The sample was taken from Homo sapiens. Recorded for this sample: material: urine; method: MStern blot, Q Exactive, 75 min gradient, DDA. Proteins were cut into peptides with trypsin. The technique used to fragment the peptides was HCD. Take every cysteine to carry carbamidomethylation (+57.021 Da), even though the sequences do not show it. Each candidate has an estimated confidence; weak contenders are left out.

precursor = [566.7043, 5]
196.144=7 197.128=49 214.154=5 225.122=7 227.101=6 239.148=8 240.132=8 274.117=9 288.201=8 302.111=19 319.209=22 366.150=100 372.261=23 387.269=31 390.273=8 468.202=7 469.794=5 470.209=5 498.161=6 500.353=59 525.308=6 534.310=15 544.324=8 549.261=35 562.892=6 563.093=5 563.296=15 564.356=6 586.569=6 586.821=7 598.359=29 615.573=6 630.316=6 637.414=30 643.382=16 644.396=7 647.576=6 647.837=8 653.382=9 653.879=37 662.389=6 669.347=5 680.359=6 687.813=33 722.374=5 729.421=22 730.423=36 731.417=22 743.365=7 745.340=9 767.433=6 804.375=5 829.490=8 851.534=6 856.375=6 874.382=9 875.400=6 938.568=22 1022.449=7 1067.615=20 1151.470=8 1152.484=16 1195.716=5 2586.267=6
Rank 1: QLEDGRTLSDYNIQKESTLHLVLR picked at isotope +1 0.90
Calculated mass: 2827.4828 Da
Bond coverage: 9 of 23
Observed mass: 2828.485 Da (M+1 peak)
Order taken from the database: Q1-I13, T18-L19, L23-R24
Assignments: [(288.201, "y2"), (387.269, "y3"), (500.353, "y4"), (637.414, "y5"), (319.209, "y5²⁺"), (851.534, "y7"), (938.568, "y8"), (469.794, "y8²⁺"), (1067.615, "y9"), (534.310, "y9²⁺"), (1195.716, "y10"), (598.359, "y10²⁺"), (662.389, "y11²⁺"), (525.308, "y9-H2O²⁺"), (653.382, "y11-H2O²⁺"), (653.879, "y11-NH3²⁺"), (767.433, "y13-NH3²⁺"), (225.122, "b2-NH3"), (468.202, "b4-H2O"), (549.261, "b10-H2O²⁺"), (687.813, "b12-H2O²⁺"), (214.154, "a2"), (562.892, "precursor-H2O⁵⁺"), (563.093, "precursor-NH3⁵⁺"), (563.296, "precursor-NH3⁵⁺+i")]